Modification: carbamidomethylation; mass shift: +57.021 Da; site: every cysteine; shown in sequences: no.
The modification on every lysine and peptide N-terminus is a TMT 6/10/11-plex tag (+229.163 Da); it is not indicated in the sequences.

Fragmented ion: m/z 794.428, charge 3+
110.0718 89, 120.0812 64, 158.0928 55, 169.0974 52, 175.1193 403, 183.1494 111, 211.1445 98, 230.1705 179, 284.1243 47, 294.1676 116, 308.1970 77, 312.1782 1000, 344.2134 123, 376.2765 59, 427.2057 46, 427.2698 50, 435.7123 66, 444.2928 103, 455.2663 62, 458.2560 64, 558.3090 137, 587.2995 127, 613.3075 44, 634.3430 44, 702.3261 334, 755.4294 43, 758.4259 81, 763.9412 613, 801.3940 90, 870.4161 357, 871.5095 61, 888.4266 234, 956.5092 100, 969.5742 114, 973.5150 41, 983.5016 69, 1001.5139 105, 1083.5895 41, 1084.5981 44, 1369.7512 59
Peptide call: NNEDVSIIPPLFTVSVDHR [very high]
Molecular formula: C103[13C]4H170N27[15N]O33
Calculated mass: 2380.2590 Da
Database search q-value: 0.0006
Protein match: Translocon-associated protein subunit delta (Ssr4, Q62186)
Protein positions: 120-138
Species: Mus musculus
Residues whose order the peaks leave open: P9-V14, S15-V16
Fragment ions: 110.0718 -> Imm-H | 120.0812 -> Imm-F | 158.0928 -> y1-NH3 | 175.1193 -> y1 | 183.1494 -> internal IP-CO | 211.1445 -> internal IP | 230.1705 -> cleaved tag | 294.1676 -> y2-H2O | 308.1970 -> internal IPP | 312.1782 -> y2 | 344.2134 -> b1 | 427.2057 -> y3 | 455.2663 -> internal PPLF | 458.2560 -> b2 | 587.2995 -> b3 | 613.3075 -> y5 | 634.3430 -> y11++ | 702.3261 -> b4 | 801.3940 -> b5 | 870.4161 -> b6-H2O | 888.4266 -> b6 | 973.5150 -> a7 | 983.5016 -> b7-H2O | 1001.5139 -> b7

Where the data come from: Organism: Mus musculus. Conditions of this sample: strain: C57BL/6 background; material: tibialis anterior muscle; health: mixed: healthy and Duchenne muscular dystrophy models; time: 16 weeks of age; multiplexed genotypes: wild type, mdx, mdx52 (3 mice each); fraction: IEF fraction 37. enzyme=trypsin. The fragmentation method was HCD, and the measurements were made on Q Exactive.